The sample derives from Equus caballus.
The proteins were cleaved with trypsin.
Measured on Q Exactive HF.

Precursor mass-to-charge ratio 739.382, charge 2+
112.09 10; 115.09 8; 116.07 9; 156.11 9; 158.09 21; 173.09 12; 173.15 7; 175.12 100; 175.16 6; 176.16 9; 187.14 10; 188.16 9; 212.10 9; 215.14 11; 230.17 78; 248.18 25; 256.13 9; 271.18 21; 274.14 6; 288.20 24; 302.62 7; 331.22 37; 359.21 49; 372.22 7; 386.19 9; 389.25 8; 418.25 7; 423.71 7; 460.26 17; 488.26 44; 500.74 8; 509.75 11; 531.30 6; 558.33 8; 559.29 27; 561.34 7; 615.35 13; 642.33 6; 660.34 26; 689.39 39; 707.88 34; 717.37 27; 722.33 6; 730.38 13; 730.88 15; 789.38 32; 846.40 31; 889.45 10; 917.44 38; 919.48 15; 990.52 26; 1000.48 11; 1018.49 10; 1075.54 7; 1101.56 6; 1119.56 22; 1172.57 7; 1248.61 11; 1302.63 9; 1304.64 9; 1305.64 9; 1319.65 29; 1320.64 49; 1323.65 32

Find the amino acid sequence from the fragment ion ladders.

Since the precursor at m/z 739.382 has charge 2+, its neutral mass is 1476.749 Da.

Reading from the C-terminal end, the y series starts at water plus a proton (19.018):
y1 175.12: +156.10 = R
y2 288.20: +113.08 = L/I
y3 389.25: +101.05 = T
y5 561.34: +172.09 = possibly A + T (order not shown)
y? 689.39: +128.05 = possibly Q, or A + G (order not shown)
y? 919.48: +230.09 = possibly E + T, or M + V (order not shown)
y? 990.52: +71.04 = A
y? 1119.56: +129.04 = E
Taking the last y ion from MH+ leaves 358.20 = E with the terminal +229.16

b ions, from the N-terminus, starting at a proton (1.007):
b1 359.21: +358.20 = E with the terminal +229.16
b2 488.26: +129.05 = E
b3 559.29: +71.03 = A
b4 660.34: +101.05 = T
b5 789.38: +129.04 = E
b6 846.40: +57.02 = G
b7 917.44: +71.04 = A
b8 1018.49: +101.05 = T

Across the two ladders, b 1018.49 to the complement of y 389.25: 71.02 = A

We match the spectrum to [+229.1629]-EEATEGATATLR, calculated mass 1476.762 Da. These steps cannot tell L from I.

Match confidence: 99%
Fragment assignments:
* 175.12 = y1+
* 230.17 = intact tag
* 359.21 = b1+
* 488.26 = b2+
* 689.39 = y7+
* 917.44 = b7+
* 331.22 = a1+
* 789.38 = b5+
* 846.40 = b6+
* 559.29 = b3+
* 990.52 = y10+
* 660.34 = b4+
* 288.20 = y2+
* 1119.56 = y11+
* 271.18 = y2-NH3+
* 158.09 = y1-NH3+
* 460.26 = a2+
* 730.88 = precursor-H2O++ 13C
* 919.48 = y9+
* 615.35 = y6-NH3+
* 730.38 = precursor-H2O++
* 173.09 = AT internal
* 1000.48 = b8-H2O+
* 215.14 = TL internal
* 889.45 = a7+
* 187.14 = TL-CO internal
* 1018.49 = b8+
* 112.09 = immonium R-NH3
* 256.13 = TAT-H2O internal
* 389.25 = y3+
* 1172.57 = b10-H2O+
* 372.22 = y3-NH3+
* 561.34 = y5+
* 274.14 = TAT internal
* 1101.56 = y11-H2O+
* 642.33 = b4-H2O+
* 531.30 = a3+